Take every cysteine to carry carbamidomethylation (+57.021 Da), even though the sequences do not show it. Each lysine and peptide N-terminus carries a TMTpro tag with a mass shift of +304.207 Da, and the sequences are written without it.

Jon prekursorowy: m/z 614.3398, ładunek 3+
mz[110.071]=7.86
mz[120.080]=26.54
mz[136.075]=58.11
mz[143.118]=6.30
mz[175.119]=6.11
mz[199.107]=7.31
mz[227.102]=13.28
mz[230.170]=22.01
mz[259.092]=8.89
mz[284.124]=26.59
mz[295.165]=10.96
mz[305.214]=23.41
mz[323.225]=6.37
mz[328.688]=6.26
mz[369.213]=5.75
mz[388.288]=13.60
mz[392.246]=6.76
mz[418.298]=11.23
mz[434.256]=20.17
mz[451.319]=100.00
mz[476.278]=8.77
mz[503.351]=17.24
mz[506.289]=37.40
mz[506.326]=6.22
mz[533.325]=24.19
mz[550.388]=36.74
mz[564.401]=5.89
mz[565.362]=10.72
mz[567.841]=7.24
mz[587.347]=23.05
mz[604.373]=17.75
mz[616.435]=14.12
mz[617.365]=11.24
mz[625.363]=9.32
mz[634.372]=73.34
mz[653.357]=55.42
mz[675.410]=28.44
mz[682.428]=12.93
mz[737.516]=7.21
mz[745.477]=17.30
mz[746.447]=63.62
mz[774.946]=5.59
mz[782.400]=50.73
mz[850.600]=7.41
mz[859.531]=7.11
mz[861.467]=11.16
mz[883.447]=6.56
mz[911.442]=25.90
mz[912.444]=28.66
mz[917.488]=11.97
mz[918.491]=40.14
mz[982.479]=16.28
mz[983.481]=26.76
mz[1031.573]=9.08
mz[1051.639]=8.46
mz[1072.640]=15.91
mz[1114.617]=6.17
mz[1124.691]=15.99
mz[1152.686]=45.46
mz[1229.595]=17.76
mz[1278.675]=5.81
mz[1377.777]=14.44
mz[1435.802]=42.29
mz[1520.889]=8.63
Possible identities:
1. SNFEEALAAH(+15.99)K, 0.90
Mods: oxidation on H10; Elemental formula: C69[13C]14H131N17[15N]4O25; Calculated monoisotopic mass: 1839.9976 Da; Precursor error: -0.0 ppm; Explained intensity: 41%; Bonds covered: 10 of 10; From protein: Protein disulfide-isomerase (P4hb, P09103); Species: Mus musculus; Precursor neutral mass: 1839.998 Da; Order not shown by the fragments: none
Annotation:
451.319 y(1) +K
604.373 y(2) +H(+15.99)
675.410 y(3) +A
746.447 y(4) +A
859.531 y(5) +L
392.246 b(1) +S
506.289 b(2) +N
653.357 b(3) +F
782.400 b(4) +E
911.442 b(5) +E
982.479 b(6) +A
587.347 y(2)-NH3
625.363 a(3)
883.447 a(5)
110.071 imm H
120.080 imm F
305.214 cleaved tag
912.444 b(5)+i

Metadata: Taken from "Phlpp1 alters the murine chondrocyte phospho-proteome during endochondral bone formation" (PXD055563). The material is from Mus musculus. Experimental condition: material: chondrocytes; extract: total protein (unenriched); fraction: 03. Proteolytic enzyme: trypsin. Instrument used: Orbitrap Fusion Lumos.